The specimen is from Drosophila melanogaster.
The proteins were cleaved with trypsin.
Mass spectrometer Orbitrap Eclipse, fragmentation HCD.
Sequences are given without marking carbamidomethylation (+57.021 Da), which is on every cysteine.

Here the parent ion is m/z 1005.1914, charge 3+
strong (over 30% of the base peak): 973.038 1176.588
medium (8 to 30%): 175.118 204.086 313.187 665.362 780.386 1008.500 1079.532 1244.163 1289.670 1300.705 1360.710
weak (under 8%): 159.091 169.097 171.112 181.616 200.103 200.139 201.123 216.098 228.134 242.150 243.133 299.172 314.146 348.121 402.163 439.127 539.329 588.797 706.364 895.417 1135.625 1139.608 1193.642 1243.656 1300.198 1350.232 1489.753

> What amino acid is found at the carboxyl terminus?
Arginine, i.e. R.

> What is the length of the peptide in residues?
It has 27 residues.

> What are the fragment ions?
159.091 Imm-W
169.097 internal-PA
175.118 y1
200.103 b2
201.123 internal-LS
216.098 internal-SQ
242.150 internal-QL
243.133 internal-LE
313.187 b3
588.797 y10++
665.362 y5
706.364 b13++
780.386 y6
895.417 y7
1008.500 y8
1079.532 y9
1139.608 b10
1176.588 y10
1289.670 y11
1360.710 y12
1489.753 y13

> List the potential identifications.
QALKPSQWLSGSQLEAIPALDDFTIER
P(correct): 0.99
Runners-up: none

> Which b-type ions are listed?
b2, b3, b10 and b13.